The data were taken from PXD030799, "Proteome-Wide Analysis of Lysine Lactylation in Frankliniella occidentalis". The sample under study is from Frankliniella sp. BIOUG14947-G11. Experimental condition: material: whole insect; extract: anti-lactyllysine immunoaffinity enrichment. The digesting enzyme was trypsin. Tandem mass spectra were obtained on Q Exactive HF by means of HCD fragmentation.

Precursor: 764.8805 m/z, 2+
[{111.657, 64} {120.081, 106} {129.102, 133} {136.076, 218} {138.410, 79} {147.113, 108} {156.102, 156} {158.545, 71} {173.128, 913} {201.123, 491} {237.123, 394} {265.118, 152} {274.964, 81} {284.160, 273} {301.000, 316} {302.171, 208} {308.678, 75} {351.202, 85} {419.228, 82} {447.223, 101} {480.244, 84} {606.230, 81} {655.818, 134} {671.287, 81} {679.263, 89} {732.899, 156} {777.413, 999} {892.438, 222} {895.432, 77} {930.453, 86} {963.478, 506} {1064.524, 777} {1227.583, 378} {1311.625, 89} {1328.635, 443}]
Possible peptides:
1) TVTYTADPK[Lactyl]EGFK | 90%
Matched intensity: 81%
Backbone bonds with an ion: 9 of 12
Peaks accounted for:
120.081,Imm-F
129.102,y1-H2O
136.076,Imm-Y
147.113,y1
173.128,a2
201.123,b2
237.123,int(TY-CO)
265.118,int(TY)
284.160,b3-H2O
302.171,b3
351.202,y3
447.223,b4-H2O
480.244,y4
655.818,y11-H2O++
777.413,y6
892.438,y7
963.478,y8
1064.524,y9
1227.583,y10
1328.635,y11